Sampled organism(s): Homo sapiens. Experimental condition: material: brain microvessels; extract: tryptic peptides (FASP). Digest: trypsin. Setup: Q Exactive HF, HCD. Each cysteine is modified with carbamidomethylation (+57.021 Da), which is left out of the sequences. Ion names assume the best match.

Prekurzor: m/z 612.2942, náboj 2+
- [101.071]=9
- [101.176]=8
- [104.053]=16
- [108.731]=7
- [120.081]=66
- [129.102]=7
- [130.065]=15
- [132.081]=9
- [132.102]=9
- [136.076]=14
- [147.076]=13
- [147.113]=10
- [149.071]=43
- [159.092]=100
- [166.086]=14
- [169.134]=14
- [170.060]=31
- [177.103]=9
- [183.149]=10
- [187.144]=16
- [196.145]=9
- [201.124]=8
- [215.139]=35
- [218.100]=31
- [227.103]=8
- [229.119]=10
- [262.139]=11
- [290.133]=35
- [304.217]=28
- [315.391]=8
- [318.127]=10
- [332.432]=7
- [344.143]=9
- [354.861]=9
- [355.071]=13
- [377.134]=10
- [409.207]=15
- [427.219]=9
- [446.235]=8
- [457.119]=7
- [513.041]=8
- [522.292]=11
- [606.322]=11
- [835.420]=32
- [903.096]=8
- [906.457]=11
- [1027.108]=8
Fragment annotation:
m/z 147.113: y1 +K
m/z 262.139: y2 +D
m/z 409.207: y3 +F
m/z 522.292: y4 +I
m/z 835.420: y7 +PES
m/z 906.457: y8 +A
m/z 318.127: b2 +WM
m/z 129.102: y1-H2O
m/z 290.133: a2
m/z 201.124: int SI
m/z 227.103: int PE
m/z 427.219: int PESI
m/z 104.053: Imm-M
m/z 120.081: Imm-F
m/z 159.092: Imm-W
Proposed peptides: {"WMAPESIFDK": "near certain, 99%"}
Modified residues: none | Molecular formula: C57H82N12O16S | Theoretical neutral mass: 1222.5692 Da | Error: +3.8 ppm | Matched intensity: 44% | Observed mass: 1222.574 Da